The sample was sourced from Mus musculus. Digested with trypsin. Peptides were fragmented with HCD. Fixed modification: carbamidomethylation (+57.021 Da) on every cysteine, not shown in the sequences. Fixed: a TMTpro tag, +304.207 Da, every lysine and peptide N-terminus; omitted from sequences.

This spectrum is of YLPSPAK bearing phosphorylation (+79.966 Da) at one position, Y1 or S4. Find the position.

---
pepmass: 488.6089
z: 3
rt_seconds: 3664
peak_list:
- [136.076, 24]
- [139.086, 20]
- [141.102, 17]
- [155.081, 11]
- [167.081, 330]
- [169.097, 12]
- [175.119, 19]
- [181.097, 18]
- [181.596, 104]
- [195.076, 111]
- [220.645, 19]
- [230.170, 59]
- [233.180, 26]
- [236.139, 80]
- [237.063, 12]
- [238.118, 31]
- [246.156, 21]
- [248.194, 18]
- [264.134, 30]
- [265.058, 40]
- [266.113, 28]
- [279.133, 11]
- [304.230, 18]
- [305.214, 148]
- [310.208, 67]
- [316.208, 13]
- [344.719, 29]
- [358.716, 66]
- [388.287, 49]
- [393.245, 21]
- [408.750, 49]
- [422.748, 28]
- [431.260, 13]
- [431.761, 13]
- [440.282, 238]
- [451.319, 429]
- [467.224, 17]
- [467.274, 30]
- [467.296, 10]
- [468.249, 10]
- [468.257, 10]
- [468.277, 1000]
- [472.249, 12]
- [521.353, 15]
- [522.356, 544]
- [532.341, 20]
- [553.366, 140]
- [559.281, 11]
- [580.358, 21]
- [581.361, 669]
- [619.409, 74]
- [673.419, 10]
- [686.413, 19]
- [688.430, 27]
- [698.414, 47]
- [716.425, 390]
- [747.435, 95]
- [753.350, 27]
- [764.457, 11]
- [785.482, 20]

The modification lies on S4, hence YLPS[Phospho]PAK. With the modification on S4 there is a fit to b1+ at 468.277 and b2+ at 581.361; with it on Y1 there is not.

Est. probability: 0.99
Assigned peaks:
| m/z | ion |
|---|---|
| 136.076 | Imm-Y |
| 141.102 | int(PA-CO) |
| 169.097 | int(PA) |
| 237.063 | int(PS[Phospho]-CO) |
| 265.058 | int(PS[Phospho]) |
| 305.214 | tag ion |
| 310.208 | y3++ |
| 344.719 | y4-H3PO4++ |
| 393.245 | y5-H3PO4++ |
| 440.282 | a1+ |
| 451.319 | y1+ |
| 468.277 | b1+ |
| 522.356 | y2+ |
| 553.366 | a2+ |
| 581.361 | b2+ |
| 619.409 | y3+ |
| 688.430 | y4-H3PO4+ |
| 747.435 | b4-H3PO4+ |
| 785.482 | y5-H3PO4+ |